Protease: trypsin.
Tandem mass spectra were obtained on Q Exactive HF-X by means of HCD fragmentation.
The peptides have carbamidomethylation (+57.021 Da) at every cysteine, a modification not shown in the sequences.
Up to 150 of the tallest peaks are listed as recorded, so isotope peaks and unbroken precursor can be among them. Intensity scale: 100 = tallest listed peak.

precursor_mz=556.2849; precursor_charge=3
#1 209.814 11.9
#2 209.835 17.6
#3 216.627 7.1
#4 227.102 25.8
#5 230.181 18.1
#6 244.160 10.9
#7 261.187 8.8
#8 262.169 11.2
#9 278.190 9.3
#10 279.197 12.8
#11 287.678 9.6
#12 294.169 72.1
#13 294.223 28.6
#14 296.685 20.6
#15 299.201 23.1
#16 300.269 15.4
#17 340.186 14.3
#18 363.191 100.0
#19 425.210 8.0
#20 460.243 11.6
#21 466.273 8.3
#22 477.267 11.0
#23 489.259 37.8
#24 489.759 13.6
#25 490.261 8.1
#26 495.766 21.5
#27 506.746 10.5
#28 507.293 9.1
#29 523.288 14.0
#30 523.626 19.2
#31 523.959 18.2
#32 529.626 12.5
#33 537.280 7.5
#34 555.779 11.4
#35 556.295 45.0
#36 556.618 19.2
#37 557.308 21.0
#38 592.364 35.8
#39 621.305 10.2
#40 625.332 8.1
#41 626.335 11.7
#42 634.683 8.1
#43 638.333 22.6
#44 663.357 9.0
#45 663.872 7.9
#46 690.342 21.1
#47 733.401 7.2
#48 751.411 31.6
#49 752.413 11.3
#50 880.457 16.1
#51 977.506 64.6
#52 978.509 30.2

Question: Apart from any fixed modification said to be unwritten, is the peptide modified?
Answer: Yes. Modification(s): a heavy SILAC label on R1, phosphorylation on S3, a SILAC label on K5 and a SILAC label on K13.

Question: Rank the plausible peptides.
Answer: R(+6)MS(ph)PK(+4)PELTEEQK(+4) [almost certain, 99%]

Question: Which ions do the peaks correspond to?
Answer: 227.102 internal-PE, 230.181 internal-PK(+4), 261.187 y2-H2O, 262.169 y2-NH3, 279.197 y2, 294.169 b2, 296.685 b5-H3PO4²⁺, 340.186 internal-PEL, 363.191 b3-H3PO4, 460.243 b4-H3PO4, 466.273 b8-H3PO4²⁺, 489.259 y8²⁺, 489.759 y8²⁺ 13C, 490.261 y8²⁺ 13C2, 506.746 b8-NH3²⁺, 523.626 parent-H3PO4³⁺, 523.959 parent-H3PO4³⁺ 13C, 537.280 y4, 592.364 b5-H3PO4, 621.305 y5-NH3, 638.333 y5, 690.342 b5, 733.401 y6-H2O, 751.411 y6, 752.413 y6 13C, 880.457 y7, 977.506 y8, 978.509 y8 13C

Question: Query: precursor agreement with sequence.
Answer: The calculated m/z comes out at 556.2854, for an error of -0.9 ppm.

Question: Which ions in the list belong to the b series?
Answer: b2 and b5.

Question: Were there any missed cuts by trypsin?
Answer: Missed cleavages: none.